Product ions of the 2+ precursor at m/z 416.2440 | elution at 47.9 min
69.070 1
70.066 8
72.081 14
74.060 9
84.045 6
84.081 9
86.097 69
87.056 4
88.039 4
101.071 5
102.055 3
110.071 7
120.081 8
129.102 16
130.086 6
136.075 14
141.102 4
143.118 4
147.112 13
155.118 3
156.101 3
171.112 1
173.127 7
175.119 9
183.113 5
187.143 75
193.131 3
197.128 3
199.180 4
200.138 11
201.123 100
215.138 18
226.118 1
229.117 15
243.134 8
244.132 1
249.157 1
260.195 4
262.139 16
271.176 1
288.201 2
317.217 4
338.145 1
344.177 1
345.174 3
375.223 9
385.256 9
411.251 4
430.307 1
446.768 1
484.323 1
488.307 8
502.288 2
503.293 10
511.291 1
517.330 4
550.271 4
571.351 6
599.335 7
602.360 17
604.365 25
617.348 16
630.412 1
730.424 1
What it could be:
- TLELLDK (confidence 99%)
Modified residues: none
Precursor mass error: -1.8 ppm
Intensity explained: 45%
Bond coverage: 5 of 6
From protein: T-complex protein 1 subunit zeta (100116924, A0A7M7G7V0)
Protein positions: 130-136
Species: Nasonia vitripennis
Measured neutral mass: 830.473 Da
What each peak is: [(147.112, "y(1)"), (262.139, "y(2)"), (375.223, "y(3)"), (488.307, "y(4)"), (617.348, "y(5)"), (215.138, "b(2)"), (344.177, "b(3)"), (129.102, "y(1)-H2O"), (130.086, "y(1)-NH3"), (599.335, "y(5)-H2O"), (197.128, "b(2)-H2O"), (74.060, "a(1)"), (187.143, "a(2)"), (84.045, "immonium E-H2O"), (84.081, "immonium K-NH3"), (86.097, "immonium L/I"), (88.039, "immonium D"), (102.055, "immonium E")]

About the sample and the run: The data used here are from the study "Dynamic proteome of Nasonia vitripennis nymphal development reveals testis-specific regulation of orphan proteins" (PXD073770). Species of origin: Nasonia vitripennis. Digestion: trypsin. Instrument for these spectra: Q Exactive HF.